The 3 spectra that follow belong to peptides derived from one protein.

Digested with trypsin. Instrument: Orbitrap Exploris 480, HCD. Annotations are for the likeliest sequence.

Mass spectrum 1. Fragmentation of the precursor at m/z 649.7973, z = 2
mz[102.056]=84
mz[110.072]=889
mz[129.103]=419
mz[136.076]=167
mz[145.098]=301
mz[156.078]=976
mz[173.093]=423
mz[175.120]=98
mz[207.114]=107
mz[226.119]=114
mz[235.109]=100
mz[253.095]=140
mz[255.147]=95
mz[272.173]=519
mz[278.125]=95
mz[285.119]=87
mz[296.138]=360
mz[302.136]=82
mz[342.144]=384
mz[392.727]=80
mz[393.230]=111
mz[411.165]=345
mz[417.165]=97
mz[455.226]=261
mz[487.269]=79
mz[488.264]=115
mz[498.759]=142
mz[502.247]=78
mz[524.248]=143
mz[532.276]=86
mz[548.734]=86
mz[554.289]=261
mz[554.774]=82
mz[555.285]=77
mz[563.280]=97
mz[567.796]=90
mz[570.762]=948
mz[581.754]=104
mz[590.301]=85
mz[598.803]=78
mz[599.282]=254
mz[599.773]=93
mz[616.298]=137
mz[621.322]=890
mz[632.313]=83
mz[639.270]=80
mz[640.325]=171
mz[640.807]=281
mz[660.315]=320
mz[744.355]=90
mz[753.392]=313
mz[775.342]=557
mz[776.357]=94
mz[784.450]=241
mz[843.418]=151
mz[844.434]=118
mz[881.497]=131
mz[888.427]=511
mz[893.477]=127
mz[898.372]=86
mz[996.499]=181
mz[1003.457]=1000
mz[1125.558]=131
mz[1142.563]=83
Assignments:
102.056  immonium E
110.072  immonium H
175.120  y1
253.095  internal HD
255.147  y2-NH3
272.173  y2
278.125  b3-H2O
296.138  b3
411.165  b4
524.248  b5
570.762  y9++
639.270  b6
660.315  y5
775.342  y6
888.427  y7
898.372  b8
1003.457  y8
Suggested sequence: TGHDIDMQEPR (confident)

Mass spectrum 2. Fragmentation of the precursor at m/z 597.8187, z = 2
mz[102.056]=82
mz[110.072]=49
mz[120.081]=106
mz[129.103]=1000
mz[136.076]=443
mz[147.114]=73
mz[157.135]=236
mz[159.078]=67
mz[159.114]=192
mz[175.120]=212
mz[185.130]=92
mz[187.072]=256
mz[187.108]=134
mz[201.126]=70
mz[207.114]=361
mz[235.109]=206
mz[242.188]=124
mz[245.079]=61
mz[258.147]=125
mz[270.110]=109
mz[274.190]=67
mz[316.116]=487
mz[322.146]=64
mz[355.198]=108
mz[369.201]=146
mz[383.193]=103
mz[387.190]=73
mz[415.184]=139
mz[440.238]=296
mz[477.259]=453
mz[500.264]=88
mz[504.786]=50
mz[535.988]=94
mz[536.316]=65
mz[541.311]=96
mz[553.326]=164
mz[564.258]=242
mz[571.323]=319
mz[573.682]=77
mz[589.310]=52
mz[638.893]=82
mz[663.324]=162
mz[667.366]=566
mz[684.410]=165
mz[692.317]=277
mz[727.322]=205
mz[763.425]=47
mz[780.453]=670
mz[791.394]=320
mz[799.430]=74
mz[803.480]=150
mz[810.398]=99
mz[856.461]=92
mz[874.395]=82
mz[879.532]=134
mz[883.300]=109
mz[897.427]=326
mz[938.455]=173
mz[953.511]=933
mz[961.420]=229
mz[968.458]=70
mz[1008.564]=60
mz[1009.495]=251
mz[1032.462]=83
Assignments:
102.056  immonium E
110.072  immonium H
159.078  a2
175.120  y1
187.072  b2
316.116  b3
369.201  y3
387.190  a4
415.184  b4
440.238  y4
504.786  y9++
553.326  y5
589.310  parent-NH3++
667.366  y6
763.425  y7-NH3
780.453  y7
1008.564  y9
Suggested sequence: ADEVLNIAGHR (confident)

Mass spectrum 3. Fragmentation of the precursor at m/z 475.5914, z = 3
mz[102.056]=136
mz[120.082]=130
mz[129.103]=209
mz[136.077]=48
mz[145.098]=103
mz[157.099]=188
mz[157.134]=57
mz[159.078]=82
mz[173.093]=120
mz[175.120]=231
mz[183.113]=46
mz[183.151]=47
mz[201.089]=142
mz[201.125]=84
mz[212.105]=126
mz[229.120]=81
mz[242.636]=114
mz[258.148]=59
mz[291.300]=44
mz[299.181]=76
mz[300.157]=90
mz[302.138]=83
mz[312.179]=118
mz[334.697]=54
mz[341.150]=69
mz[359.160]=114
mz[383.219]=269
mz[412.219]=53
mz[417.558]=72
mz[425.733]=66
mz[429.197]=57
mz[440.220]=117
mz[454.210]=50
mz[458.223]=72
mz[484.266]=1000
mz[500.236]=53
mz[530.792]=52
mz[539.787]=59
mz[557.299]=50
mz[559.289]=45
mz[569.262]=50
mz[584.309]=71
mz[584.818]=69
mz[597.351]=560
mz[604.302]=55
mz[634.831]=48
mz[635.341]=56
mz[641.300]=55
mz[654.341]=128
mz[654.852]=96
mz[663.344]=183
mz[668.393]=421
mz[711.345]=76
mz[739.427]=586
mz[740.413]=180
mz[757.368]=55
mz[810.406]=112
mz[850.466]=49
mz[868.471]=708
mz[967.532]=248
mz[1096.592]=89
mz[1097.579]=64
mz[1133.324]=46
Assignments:
102.056  immonium E
129.103  a2
145.098  internal TA-CO
157.099  b2
159.078  internal GT
173.093  internal TA
175.120  y1
201.089  internal AE
201.125  internal EV-CO
229.120  internal EV
242.636  y4++
258.148  b3
299.181  y5++
300.157  internal AEV
302.138  internal TAE
312.179  y2
334.697  y6++
359.160  internal GTAE
383.219  y3
425.733  y8-H2O++
440.220  b5-H2O
458.223  b5
484.266  y4
539.787  y10-H2O++
557.299  b6
584.309  y11++
597.351  y5
634.831  y12++
654.341  y13-H2O++
663.344  y13++
668.393  y6
739.427  y7
757.368  b8
810.406  b9-H2O
850.466  y8-H2O
868.471  y8
967.532  y9
1096.592  y10
Suggested sequence: VGTAEVEAALTAHR (confident)

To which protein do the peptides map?
Acetate--CoA ligase (acs, A0A4P6HQ74, Solidesulfovibrio carbinolicus).

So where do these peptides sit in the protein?
TGHDIDMQEPR (231-241), ADEVLNIAGHR (523-533), VGTAEVEAALTAHR (534-547).

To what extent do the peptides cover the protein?
They cover 36 of 635 residues (6%).